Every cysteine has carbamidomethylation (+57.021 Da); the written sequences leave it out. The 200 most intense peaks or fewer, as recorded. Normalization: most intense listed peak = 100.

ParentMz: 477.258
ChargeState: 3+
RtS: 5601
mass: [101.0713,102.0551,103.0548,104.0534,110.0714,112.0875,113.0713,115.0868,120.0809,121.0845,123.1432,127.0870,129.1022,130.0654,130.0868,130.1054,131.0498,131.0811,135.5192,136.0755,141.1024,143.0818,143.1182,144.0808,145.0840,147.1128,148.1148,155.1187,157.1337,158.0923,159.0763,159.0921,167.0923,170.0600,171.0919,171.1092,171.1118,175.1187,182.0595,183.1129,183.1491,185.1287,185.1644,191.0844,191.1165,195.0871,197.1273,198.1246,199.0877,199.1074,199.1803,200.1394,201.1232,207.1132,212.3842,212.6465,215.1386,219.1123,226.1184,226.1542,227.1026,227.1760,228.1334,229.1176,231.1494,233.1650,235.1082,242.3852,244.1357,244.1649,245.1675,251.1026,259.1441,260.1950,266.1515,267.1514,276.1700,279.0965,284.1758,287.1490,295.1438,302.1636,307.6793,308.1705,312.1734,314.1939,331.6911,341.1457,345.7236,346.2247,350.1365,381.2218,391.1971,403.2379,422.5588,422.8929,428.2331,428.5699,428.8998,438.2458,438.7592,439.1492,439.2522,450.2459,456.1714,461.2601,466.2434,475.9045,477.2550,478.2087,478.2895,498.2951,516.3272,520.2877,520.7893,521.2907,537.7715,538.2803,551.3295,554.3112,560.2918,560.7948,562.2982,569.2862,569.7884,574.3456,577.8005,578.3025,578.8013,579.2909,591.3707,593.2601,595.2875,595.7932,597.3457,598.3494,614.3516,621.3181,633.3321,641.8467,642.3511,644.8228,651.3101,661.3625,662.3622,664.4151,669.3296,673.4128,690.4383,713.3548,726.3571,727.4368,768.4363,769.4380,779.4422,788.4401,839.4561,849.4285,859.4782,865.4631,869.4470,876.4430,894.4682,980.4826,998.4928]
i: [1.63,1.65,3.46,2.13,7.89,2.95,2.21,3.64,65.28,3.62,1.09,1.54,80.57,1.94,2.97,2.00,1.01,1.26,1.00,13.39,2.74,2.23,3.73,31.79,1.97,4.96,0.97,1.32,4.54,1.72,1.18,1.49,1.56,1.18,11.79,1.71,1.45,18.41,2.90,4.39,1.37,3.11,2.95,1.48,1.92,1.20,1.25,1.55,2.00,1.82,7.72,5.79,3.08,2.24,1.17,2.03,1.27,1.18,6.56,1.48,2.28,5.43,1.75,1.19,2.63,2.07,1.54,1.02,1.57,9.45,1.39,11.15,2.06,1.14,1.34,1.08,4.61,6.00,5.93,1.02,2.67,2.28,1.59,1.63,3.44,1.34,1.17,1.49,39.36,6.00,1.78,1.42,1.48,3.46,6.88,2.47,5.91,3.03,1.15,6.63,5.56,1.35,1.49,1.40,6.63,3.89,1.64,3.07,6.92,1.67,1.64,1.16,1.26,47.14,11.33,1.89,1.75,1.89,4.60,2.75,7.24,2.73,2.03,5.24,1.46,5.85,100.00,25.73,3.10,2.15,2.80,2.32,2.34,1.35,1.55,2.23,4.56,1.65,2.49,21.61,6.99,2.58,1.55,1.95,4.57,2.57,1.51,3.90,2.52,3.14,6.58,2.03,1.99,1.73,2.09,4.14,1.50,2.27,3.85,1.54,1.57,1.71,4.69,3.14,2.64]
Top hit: FKDYADVLFRR (very strong)
Molecular formula: C67H100N18O17
Explained intensity: 52%
Bonds covered: 8 of 10
Protein match: Lactase/phlorizin hydrolase (Lct, F8VPT3)
Precursor neutral mass: 1428.752 Da
Peaks accounted for:
* 175.1187 = y1+
* 591.3707 = y4+
* 690.4383 = y5+
* 345.7236 = y5++
* 403.2379 = y6++
* 438.7592 = y7++
* 520.2877 = y8++
* 577.8005 = y9++
* 641.8467 = y10++
* 428.2331 = y10+++
* 276.1700 = b2+
* 391.1971 = b3+
* 158.0923 = y1-NH3+
* 314.1939 = y2-NH3+
* 461.2601 = y3-NH3+
* 574.3456 = y4-NH3+
* 673.4128 = y5-NH3+
* 788.4401 = y6-NH3+
* 859.4782 = y7-NH3+
* 569.2862 = y9-NH3++
* 633.3321 = y10-NH3++
* 259.1441 = b2-NH3+
* 477.2550 = prec+++
* 207.1132 = int. YA-CO
* 235.1082 = int. YA
* 251.1026 = int. DY-CO
* 279.0965 = int. DY
* 350.1365 = int. DYA
* 516.3272 = int. VLFR
* 112.0875 = R-NH3 immonium
* 120.0809 = F immonium
* 136.0755 = Y immonium
* 121.0845 = F immonium iso1
* 346.2247 = y5++ iso1
* 428.5699 = y10+++ iso1
* 520.7893 = y8++ iso1
* 521.2907 = y8++ iso2
* 569.7884 = y9-NH3++ iso1
* 578.3025 = y9++ iso1
* 578.8013 = y9++ iso2
* 642.3511 = y10++ iso1

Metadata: Organism: Mus musculus. Sample conditions: genotype: wild type; material: intestine; extract: integral membrane fraction (carbonate-extracted); time: adult. Peptides were produced with trypsin as the protease.